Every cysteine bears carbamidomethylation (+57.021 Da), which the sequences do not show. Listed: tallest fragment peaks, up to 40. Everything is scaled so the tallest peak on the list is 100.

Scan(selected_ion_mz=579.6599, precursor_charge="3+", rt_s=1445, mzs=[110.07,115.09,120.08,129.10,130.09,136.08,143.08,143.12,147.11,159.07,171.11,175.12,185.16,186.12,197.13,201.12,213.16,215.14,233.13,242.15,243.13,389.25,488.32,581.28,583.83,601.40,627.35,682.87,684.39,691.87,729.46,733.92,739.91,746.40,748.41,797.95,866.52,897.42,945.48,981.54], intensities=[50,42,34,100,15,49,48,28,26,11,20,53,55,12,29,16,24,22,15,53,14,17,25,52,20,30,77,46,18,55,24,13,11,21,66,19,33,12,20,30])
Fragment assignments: 175.12 y1, 389.25 y3, 488.32 y4, 601.40 y5, 729.46 y6, 866.52 y7, 981.54 y8, 583.83 y10++, 627.35 y11++, 691.87 y12++, 748.41 y13++, 797.95 y14++, 143.08 b2, 242.15 b3, 186.12 y3-H2O++, 682.87 y12-H2O++, 739.91 y13-NH3++, 115.09 a2, 143.12 internal AV-CO, 171.11 internal AV, 185.16 internal VL-CO, 197.13 internal TL-H2O, 201.12 internal VT, 213.16 internal VL, 215.14 internal TL, 110.07 immonium H
What it could be: {"AAVLESGKDHQIVTLR": "99%"}
Chemical formula: C75H129N23O24; Matched intensity: 69%; Cleavage: one end was not made by the enzyme; Stretches of unproven order: G7-K8, T14-L15

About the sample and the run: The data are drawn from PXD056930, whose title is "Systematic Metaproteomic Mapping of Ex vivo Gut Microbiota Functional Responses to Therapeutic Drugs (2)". Sample details: organism: human gut metagenome; material: feces (ex vivo cultured gut microbiota). Protein cleavage by trypsin. Fragmentation by HCD; spectra measured on Orbitrap Exploris 480.